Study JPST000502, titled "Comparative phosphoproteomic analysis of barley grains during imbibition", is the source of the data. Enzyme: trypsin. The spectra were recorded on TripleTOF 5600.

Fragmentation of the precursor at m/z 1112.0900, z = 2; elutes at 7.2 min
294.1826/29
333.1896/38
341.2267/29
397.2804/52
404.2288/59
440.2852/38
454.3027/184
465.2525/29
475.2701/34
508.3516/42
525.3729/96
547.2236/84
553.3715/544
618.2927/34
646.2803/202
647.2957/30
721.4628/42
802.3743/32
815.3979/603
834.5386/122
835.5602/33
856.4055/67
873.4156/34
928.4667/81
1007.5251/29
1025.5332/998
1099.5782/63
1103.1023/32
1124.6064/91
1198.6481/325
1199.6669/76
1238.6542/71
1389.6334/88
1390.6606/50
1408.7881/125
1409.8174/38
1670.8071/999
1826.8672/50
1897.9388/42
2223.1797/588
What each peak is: 333.1896 y3; 404.2288 y4; 475.2701 y5; 815.3979 y8; 928.4667 y9; 1025.5332 y10; 1124.6064 y11; 1238.6542 y12; 1389.6334 y13; 1670.8071 y16; 1897.9388 y19; 397.2804 b4; 454.3027 b5; 553.3715 b6; 721.4628 b8; 834.5386 b9; 1099.5782 b11; 1198.6481 b12; 1408.7881 b14; 1007.5251 y10-H2O; 525.3729 a6; 1103.1023 parent-H2O 2+; 2223.1797 parent
Candidate: LLVAGVPALC(triox)NVPIPNEAAGTR
Estimated confidence: 90%
Mods: trioxidation on C10
Formula: C96H163N27O31S
Theoretical neutral mass: 2222.1729 Da
Precursor mass error: -3.4 ppm
Share of listed intensity explained: 86%
Backbone bonds with an ion: 14 of 21
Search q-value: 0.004
Measured neutral mass: 2222.165 Da